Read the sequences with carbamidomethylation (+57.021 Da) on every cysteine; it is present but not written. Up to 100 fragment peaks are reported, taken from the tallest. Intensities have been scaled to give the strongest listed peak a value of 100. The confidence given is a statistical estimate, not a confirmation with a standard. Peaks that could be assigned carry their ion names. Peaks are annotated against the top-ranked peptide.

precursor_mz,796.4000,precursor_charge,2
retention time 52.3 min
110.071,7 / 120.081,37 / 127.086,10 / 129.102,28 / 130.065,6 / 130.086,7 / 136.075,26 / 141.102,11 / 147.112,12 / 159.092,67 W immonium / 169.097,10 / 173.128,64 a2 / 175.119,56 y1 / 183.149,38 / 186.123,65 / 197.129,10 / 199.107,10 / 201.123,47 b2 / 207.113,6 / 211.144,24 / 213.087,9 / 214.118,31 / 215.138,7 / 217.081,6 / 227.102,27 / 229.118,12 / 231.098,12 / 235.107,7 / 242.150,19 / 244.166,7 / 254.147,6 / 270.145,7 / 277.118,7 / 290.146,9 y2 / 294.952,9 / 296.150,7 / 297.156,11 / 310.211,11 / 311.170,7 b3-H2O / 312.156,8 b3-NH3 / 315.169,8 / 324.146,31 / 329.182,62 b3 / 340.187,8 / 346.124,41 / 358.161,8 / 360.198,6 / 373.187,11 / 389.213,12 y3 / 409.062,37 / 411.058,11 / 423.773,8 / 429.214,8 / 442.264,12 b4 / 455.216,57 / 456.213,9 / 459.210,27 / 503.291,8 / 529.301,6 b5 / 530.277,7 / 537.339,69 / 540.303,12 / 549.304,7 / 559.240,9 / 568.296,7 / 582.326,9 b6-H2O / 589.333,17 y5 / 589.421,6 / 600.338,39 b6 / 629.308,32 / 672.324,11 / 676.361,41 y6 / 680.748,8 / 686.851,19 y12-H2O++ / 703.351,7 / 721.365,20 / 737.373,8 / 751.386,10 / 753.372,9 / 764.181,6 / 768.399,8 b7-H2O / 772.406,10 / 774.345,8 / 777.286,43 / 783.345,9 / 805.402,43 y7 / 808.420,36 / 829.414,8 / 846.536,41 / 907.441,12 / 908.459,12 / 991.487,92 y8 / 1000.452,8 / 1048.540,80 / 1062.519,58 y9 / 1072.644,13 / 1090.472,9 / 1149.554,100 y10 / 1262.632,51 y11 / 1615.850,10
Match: SLQLSAWESSIVDR picked at isotope +1 (probable)
Modified residues: none | Elemental formula: C69H111N19O24 | Calculated mass: 1589.8049 Da | Intensity explained: 39% | Protein match: MAP7 domain-containing protein 1 (MAP7D1, Q3KQU3) | Location: 286-299 | Organism: Homo sapiens

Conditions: The sample is from Homo sapiens. Enzyme: trypsin. Method used for fragmentation: HCD.